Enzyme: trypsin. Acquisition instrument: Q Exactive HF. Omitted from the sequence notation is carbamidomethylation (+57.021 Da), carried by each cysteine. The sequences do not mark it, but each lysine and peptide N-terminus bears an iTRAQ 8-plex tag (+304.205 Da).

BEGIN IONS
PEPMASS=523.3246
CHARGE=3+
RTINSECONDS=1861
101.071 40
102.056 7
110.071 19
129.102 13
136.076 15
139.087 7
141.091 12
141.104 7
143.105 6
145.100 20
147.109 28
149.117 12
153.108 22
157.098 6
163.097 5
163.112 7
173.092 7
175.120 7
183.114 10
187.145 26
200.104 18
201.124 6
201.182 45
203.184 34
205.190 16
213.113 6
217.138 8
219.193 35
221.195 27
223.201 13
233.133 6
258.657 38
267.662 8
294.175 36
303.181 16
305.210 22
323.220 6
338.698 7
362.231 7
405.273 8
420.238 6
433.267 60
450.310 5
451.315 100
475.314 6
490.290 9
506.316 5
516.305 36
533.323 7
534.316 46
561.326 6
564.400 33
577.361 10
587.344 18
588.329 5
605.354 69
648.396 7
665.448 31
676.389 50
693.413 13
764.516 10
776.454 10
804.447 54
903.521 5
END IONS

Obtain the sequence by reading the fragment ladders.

The precursor ion (m/z 523.3246, charge 3+) has a neutral mass of 1566.952 Da.

y series (read from the C-terminus; start 19.018, water plus a proton):
y1 451.315: +432.297 = K(+304.21)
y2 564.400: +113.085 = L/I
y3 665.448: +101.048 = T
y4 764.516: +99.068 = V
Between the last y ion and the whole peptide (MH+): 803.44 = a stretch of undetermined residues

With a proton (1.007) as the starting point, the b ladder from the N-terminus reads:
b1 433.267: +432.260 = Q with the terminal +304.21
b2 534.316: +101.049 = T
b3 605.354: +71.038 = A
b4 676.389: +71.035 = A
b5 804.447: +128.058 = Q
b6 903.521: +99.074 = V
Whole peptide (MH+, less water) minus the last b ion: 646.43 = a stretch of undetermined residues

The matched peptide is QTAAQVTLK, calculated mass 1566.955 Da. The masses do not tell L from I, so that choice is not read from the ladders.

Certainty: high
Matched peaks: 101.071 -> imm Q, 173.092 -> TA internal, 200.104 -> AQ internal, 201.124 -> VT internal, 305.210 -> whole tag, 405.273 -> a_1, 433.267 -> b_1, 451.315 -> y_1, 506.316 -> a_2, 516.305 -> b_2-H2O, 534.316 -> b_2, 564.400 -> y_2, 577.361 -> a_3, 587.344 -> b_3-H2O, 588.329 -> b_3-NH3, 605.354 -> b_3, 648.396 -> a_4, 665.448 -> y_3, 676.389 -> b_4, 764.516 -> y_4, 776.454 -> a_5, 804.447 -> b_5, 903.521 -> b_6